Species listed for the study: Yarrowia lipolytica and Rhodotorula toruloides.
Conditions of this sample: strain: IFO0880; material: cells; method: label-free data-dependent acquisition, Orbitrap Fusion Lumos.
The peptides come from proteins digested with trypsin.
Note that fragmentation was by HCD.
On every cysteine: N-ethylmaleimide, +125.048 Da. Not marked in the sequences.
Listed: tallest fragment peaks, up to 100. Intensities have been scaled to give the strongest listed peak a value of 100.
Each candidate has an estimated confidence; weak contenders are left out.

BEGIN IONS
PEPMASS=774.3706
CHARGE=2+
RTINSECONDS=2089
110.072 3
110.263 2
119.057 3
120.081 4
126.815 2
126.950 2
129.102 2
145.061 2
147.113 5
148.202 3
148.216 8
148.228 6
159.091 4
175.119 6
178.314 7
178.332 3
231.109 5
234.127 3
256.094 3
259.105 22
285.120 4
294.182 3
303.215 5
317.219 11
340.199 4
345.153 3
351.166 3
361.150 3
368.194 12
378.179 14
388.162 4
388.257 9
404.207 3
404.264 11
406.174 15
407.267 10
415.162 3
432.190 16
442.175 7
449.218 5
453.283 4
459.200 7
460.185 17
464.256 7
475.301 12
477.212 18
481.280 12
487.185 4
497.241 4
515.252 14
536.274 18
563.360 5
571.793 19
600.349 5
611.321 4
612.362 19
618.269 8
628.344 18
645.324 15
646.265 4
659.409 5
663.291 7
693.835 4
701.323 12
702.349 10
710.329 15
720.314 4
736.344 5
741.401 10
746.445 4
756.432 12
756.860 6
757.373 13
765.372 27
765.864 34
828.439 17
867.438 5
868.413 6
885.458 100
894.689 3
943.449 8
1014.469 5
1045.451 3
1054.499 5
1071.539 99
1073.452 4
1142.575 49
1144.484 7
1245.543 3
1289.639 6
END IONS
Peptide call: SGNFAWGSEHATRK (very high, 99%)
Calculated monoisotopic mass: 1546.7277 Da
Intensity explained: 67%
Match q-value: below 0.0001
Termini: one end was not made by the enzyme
Residues the ladder does not order: S1-G2
Matched peaks:
m/z 885.458: y8
m/z 1071.539: y9
m/z 1142.575: y10
m/z 765.864: precursor-NH3++
m/z 765.372: precursor-H2O++
m/z 259.105: b3
m/z 612.362: y5
m/z 571.793: y10++
m/z 536.274: y9++
m/z 477.212: b5
m/z 460.185: b5-NH3
m/z 828.439: y7
m/z 645.324: y11++
m/z 406.174: b4
m/z 378.179: a4
m/z 701.323: b13++
m/z 475.301: y4
m/z 404.264: y3
m/z 702.349: y12++
m/z 741.401: y6
m/z 459.200: b5-H2O
m/z 663.291: b6
m/z 1144.484: b11
m/z 1289.639: y11
m/z 449.218: a5
m/z 147.113: y1
m/z 303.215: y2
m/z 231.109: a3
m/z 867.438: y8-H2O
m/z 159.091: immonium W
m/z 1073.452: b10
m/z 120.081: immonium F
m/z 646.265: b6-NH3
m/z 693.835: y12-NH3++
m/z 388.162: b4-H2O
m/z 720.314: b7
m/z 1245.543: b12
m/z 1045.451: a10
m/z 110.072: immonium H
m/z 129.102: y1-H2O
m/z 145.061: b2